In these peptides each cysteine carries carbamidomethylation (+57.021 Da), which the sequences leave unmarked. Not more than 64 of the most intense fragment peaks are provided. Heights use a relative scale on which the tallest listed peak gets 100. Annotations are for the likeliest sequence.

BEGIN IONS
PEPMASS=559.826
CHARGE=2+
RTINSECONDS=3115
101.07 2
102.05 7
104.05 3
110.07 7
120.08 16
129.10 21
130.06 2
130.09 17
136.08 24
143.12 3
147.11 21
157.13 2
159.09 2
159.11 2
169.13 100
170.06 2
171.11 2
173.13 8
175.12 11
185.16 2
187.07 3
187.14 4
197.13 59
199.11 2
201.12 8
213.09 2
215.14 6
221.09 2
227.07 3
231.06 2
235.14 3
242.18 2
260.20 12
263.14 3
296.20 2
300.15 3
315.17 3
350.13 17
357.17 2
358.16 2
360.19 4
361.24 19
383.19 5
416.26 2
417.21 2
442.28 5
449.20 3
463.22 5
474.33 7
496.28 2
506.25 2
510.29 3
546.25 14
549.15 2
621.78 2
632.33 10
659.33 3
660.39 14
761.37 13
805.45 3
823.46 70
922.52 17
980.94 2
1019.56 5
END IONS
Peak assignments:
147.11: y1
260.20: y2
361.24: y3
474.33: y4
660.39: y6
823.46: y7
922.52: y8
1019.56: y9
510.29: y9++
197.13: b2
296.20: b3
129.10: y1-H2O
130.09: y1-NH3
242.18: y2-H2O
805.45: y7-H2O
169.13: a2
187.07: int. GE
187.14: int. IT-CO
215.14: int. IT
221.09: int. YG
235.14: int. VY-CO
263.14: int. VY
300.15: int. GEI
350.13: int. YGE
360.19: int. PVY
417.21: int. PVYG
449.20: int. VYGE
463.22: int. YGEI
546.25: int. PVYGE
102.05: Imm-E
136.08: Imm-Y
Sequence: VPVYGEITLK
Est. probability: 0.99
Modifications: none | Intensity explained: 78% | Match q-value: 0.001 | Protein: Major surface protein (HMPREF9195_00983, A0AA87NTL4) | Location: 81-90 | Neutral mass: 1117.637 Da | Specificity: one end was not made by the enzyme

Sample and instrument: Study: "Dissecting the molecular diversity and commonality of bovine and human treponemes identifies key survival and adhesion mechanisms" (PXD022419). Experimental condition: material: cell pellet. Proteolysis was carried out with trypsin. Measurements were performed with Q Exactive as the instrument.